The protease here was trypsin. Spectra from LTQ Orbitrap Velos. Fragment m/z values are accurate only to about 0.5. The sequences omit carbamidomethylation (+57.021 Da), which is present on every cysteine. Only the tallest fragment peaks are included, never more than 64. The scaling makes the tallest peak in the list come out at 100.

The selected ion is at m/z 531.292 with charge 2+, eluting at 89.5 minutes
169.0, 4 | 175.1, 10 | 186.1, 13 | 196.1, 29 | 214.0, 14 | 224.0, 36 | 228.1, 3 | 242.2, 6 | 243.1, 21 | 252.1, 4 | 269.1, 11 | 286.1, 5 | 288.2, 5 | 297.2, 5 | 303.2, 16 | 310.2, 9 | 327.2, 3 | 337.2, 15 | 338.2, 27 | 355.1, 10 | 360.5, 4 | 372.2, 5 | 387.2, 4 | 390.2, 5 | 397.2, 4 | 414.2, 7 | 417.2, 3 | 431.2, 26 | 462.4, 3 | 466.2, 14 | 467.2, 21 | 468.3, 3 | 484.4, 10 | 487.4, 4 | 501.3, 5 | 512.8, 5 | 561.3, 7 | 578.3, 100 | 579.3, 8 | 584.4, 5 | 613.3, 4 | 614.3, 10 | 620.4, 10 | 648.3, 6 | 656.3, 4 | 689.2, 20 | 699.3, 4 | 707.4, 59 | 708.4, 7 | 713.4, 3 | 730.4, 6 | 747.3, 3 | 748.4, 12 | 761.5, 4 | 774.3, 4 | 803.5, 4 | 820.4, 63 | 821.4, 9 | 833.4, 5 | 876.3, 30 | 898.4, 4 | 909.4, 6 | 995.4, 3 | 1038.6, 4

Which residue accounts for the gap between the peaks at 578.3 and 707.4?
The separation is 129.1, consistent with glutamate (E) at residue mass 129.0.

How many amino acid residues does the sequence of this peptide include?
Peptide length = 8 residues.

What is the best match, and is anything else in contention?
QLLEFQQR
Reliability: very strong, 99%

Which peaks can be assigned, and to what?
175.1 → y1
303.2 → y2
431.2 → y3
578.3 → y4
707.4 → y5
820.4 → y6
242.2 → b2
355.1 → b3
484.4 → b4
286.1 → y2-NH3
414.2 → y3-NH3
561.3 → y4-NH3
224.0 → b2-H2O
337.2 → b3-H2O
338.2 → b3-NH3
466.2 → b4-H2O
613.3 → b5-H2O
614.3 → b5-NH3
214.0 → a2
327.2 → a3
467.2 → b4-NH3 or y7(2+)
579.3 → y4 isotope
708.4 → y5 isotope
821.4 → y6 isotope

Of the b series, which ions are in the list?
b2, b3 and b4.

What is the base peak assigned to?
mz=578.3; ion=y4; description=the last 4 residues (FQQR), charge 1+

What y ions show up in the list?
y1, y2, y3, y4, y5 and y6.